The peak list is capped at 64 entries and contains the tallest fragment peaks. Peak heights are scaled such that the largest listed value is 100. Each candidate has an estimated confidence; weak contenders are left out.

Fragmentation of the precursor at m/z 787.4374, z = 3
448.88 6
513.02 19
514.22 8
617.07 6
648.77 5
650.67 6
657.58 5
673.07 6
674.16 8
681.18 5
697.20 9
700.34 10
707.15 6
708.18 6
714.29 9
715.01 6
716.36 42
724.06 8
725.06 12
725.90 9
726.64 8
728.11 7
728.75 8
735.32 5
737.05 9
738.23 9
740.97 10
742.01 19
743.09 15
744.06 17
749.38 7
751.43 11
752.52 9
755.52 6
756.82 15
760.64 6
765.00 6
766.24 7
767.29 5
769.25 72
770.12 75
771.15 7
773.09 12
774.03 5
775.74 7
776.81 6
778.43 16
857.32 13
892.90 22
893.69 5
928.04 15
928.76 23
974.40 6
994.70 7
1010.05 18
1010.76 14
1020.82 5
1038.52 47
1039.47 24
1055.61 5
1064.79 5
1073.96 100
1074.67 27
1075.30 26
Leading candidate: DVAGYAAALELFDRRLPELLK
Confidence in the match: confident
Calculated monoisotopic mass: 2359.2900 Da
Backbone bonds with an ion: 11 of 20
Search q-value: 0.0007
Precursor neutral mass: 2359.290 Da
Peak labels:
m/z 1073.96: y19++
m/z 1038.52: y18++
m/z 716.36: y19+++
m/z 1074.67: b11+
m/z 892.90: y15++
m/z 513.02: y8++
m/z 1010.05: y17++
m/z 928.04: y16++
m/z 857.32: y14++
m/z 700.34: y11++
m/z 994.70: b18++
m/z 765.00: y12++

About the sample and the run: Protease used: trypsin. The measurements used LTQ Orbitrap Elite as the mass spectrometer and CID for fragmentation. Fragments were measured at unit resolution, so match them within 0.5 m/z.